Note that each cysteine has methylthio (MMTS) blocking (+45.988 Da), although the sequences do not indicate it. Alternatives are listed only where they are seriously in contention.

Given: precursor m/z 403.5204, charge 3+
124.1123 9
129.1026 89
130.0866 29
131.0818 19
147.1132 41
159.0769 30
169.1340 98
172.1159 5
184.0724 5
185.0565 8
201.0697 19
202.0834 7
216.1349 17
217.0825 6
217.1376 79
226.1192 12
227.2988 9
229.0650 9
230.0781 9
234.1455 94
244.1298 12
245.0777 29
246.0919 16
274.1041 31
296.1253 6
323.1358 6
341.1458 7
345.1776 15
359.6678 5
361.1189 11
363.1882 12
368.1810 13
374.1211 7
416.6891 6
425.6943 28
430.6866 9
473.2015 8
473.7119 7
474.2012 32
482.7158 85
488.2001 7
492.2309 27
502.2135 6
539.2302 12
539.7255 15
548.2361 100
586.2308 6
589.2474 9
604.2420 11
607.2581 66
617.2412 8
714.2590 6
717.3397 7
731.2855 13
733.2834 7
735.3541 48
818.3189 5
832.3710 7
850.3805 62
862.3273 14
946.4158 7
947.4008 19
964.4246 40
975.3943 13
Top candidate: IMNDKDEESK (confidence 99%)
Modifications: none | Elemental formula: C48H81N13O21S | Matched intensity: 75% | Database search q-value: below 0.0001 | Measured neutral mass: 1207.539 Da | Residues whose order the peaks leave open: none
Assignments:
124.1123 9 n/a
129.1026 89 y1-H2O
130.0866 29 y1-NH3
131.0818 19 n/a
147.1132 41 y1
159.0769 30 n/a
169.1340 98 n/a
172.1159 5 n/a
184.0724 5 n/a
185.0565 8 n/a
201.0697 19 n/a
202.0834 7 int. ND-CO
216.1349 17 y2-H2O
217.0825 6 int. ES
217.1376 79 a2
226.1192 12 n/a
227.2988 9 n/a
229.0650 9 n/a
230.0781 9 int. ND
234.1455 94 y2
244.1298 12 int. DK
245.0777 29 int. DE
246.0919 16 int. MN
274.1041 31 n/a
296.1253 6 n/a
323.1358 6 n/a
341.1458 7 n/a
345.1776 15 y3-H2O
359.6678 5 y6-NH3++
361.1189 11 int. MND
363.1882 12 y3
368.1810 13 y6++
374.1211 7 int. DEE
416.6891 6 y7-H2O++
425.6943 28 y7++
430.6866 9 n/a
473.2015 8 int. NDKD
473.7119 7 y8-H2O++
474.2012 32 b4
482.7158 85 y8++
488.2001 7 int. DKDE
492.2309 27 y4
502.2135 6 int. KDEE
539.2302 12 y9-H2O++
539.7255 15 y9-NH3++
548.2361 100 y9++
586.2308 6 n/a
589.2474 9 y5-H2O
604.2420 11 n/a
607.2581 66 y5
617.2412 8 n/a
714.2590 6 n/a
717.3397 7 y6-H2O
731.2855 13 n/a
733.2834 7 n/a
735.3541 48 y6
818.3189 5 n/a
832.3710 7 y7-H2O
850.3805 62 y7
862.3273 14 n/a
946.4158 7 y8-H2O
947.4008 19 y8-NH3
964.4246 40 y8
975.3943 13 n/a

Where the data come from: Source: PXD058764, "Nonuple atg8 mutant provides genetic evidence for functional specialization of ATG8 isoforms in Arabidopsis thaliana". Organism: Arabidopsis thaliana. Sample details: strain: Col-0; material: seedlings, 7-day-old; extract: streptavidin pull-down of biotinylated proteins, on-bead trypsin digest. Proteins were digested with trypsin. Spectra from Orbitrap Exploris 480, fragmentation method HCD.